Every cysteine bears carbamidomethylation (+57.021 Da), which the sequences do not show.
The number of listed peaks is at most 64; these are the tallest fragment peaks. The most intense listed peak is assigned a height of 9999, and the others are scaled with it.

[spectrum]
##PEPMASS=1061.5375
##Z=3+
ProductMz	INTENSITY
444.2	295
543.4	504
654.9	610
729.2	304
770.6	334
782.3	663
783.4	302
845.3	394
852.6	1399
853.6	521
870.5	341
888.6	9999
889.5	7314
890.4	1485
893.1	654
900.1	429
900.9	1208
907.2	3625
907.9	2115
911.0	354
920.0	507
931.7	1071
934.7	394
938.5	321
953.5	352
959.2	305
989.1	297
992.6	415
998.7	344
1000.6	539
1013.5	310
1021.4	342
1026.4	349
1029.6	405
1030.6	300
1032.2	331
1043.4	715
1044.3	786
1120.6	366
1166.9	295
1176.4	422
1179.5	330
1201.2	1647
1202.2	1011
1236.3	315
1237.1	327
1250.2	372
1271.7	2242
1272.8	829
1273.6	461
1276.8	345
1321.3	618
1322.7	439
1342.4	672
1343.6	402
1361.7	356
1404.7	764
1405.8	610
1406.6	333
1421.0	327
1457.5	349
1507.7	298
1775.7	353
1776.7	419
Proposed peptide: AANKDPNAPIQSNPLGSFSSQNSSGAVVTAPR (probable, 90%)
PTMs: none
Molecular formula: C134H216N42O48
Backbone bonds with an ion: 8 of 31
Protein's organism: Chlamydomonas reinhardtii
Neutral mass: 3181.591 Da
Cleavage: one end was not made by the enzyme
Stretches of unproven order: A1-A8, P9-I10, S12-N13, P14-S17, F18-S24, G25-V27, T29-R32
Identified fragments:
444.2 y4
543.4 y5
770.6 y8
782.3 b8
783.4 b8 isotope
931.7 y19^2
992.6 b10
1120.6 b11
1201.2 y24^2
1507.7 y15

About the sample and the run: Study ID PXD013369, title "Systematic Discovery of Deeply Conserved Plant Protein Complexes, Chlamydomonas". The specimen is from Chlamydomonas reinhardtii. Protein digestion was performed with trypsin. The fragment scans are low resolution (about ±0.5 m/z).